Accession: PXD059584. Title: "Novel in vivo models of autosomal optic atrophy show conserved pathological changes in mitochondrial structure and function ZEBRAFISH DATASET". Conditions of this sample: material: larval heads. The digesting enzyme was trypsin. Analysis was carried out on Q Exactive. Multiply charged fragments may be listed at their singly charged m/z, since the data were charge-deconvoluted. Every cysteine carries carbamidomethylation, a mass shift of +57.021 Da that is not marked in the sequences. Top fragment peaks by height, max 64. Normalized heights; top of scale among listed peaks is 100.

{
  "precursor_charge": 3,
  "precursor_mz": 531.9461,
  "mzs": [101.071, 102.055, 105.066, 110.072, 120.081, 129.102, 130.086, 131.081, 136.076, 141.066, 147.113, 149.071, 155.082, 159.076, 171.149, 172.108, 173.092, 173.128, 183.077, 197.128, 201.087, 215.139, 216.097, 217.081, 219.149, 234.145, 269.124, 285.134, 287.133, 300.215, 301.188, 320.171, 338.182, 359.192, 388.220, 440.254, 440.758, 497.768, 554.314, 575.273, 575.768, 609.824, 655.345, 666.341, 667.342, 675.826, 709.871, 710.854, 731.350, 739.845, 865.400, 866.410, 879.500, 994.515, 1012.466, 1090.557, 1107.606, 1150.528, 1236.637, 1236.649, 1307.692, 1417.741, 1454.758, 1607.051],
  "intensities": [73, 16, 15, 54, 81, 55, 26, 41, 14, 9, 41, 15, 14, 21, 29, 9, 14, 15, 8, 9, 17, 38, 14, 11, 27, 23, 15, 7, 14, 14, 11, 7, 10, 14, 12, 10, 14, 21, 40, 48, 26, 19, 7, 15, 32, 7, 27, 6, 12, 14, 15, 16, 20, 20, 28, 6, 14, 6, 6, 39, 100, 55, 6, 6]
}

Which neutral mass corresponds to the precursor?
Neutral mass = 3 × (m/z − 1.00728) = 1592.816 Da.

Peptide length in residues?
The peptide is 15 residues long.

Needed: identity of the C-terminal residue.
Lysine [K].

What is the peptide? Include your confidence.
- ASQAEIDAFRASLSK - firm, 99%

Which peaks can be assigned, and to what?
{"imm(Q)": 101.07, "imm(E)": 102.06, "imm(F)": 120.08, "y1-H2O": 129.10, "y1-NH3": 130.09, "a2": 131.08, "b2-H2O": 141.07, "y1": 147.11, "b2": 159.08, "internal-AE-CO": 173.09, "internal-AE-H2O": 183.08, "internal-AE": 201.09, "internal-SQ": 216.10, "y2": 234.15, "b3-H2O": 269.12, "b3": 287.13, "internal-ASLS": 359.19, "y8^2": 440.25, "y9^2": 497.77, "y10^2": 554.31, "y11-H2O^2": 609.82, "y13-NH3^2": 709.87, "y8": 879.50, "y9": 994.52, "y10": 1107.61, "y11": 1236.65, "y12": 1307.69, "y13-H2O": 1417.74}

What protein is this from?
Phosphoglycerate kinase (pgk1, Q7ZV29), residues 142 to 156.

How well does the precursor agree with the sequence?
From the calculated m/z, 531.9459, an error of +0.4 ppm follows.